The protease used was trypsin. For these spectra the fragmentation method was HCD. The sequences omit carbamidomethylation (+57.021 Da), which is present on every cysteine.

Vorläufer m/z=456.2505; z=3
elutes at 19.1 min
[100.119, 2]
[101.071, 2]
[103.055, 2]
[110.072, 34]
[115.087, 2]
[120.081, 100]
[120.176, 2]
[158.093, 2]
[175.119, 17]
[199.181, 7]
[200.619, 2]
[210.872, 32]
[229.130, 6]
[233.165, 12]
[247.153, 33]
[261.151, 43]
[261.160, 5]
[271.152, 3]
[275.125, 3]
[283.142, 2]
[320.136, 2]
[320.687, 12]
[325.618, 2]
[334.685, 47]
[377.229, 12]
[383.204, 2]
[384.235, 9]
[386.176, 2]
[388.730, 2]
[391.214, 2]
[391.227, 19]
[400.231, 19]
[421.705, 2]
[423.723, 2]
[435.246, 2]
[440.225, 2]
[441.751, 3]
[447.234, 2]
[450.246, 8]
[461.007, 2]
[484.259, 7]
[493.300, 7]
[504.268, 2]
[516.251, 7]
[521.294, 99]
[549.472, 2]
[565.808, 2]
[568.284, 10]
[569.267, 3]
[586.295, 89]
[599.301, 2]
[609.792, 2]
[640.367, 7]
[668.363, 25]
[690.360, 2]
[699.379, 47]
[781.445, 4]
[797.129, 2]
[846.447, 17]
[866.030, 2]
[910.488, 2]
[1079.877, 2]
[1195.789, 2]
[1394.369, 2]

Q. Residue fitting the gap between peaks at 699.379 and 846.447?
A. The spacing of 147.068 matches phenylalanine (F), whose residue mass is 147.068.

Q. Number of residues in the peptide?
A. 11 amino acid residues.

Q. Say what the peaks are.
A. imm. Q = 101.071 | imm. H = 110.072 | imm. F = 120.081 | y1-NH3 = 158.093 | y1 = 175.119 | y3^2+ = 200.619 | y4^2+ = 229.130 | FL-CO internal = 233.165 | b4^2+ = 261.151 | FL internal = 261.160 | b2 = 271.152 | GPQ internal = 283.142 | b5^2+ = 334.685 | y3-NH3 = 383.204 | b3 = 384.235 | b6^2+ = 391.227 | y3 = 400.231 | y7^2+ = 423.723 | y4-NH3 = 440.225 | b7-NH3^2+ = 447.234 | precursor-H2O^3+ = 450.246 | b8^2+ = 484.259 | a4 = 493.300 | b4-NH3 = 504.268 | b4 = 521.294 | y5-H2O = 568.284 | y5-NH3 = 569.267 | y5 = 586.295 | a5 = 640.367 | b5 = 668.363 | y6 = 699.379 | b6 = 781.445 | y7 = 846.447 | b7 = 910.488

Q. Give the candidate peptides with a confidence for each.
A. NRLHFLEGPQR
Certainty: 99%
Competing matches: -

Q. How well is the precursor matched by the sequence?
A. The theoretical value, m/z 456.2495, yields a relative error of +2.3 ppm.

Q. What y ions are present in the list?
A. y1, y3, y4, y5, y6 and y7.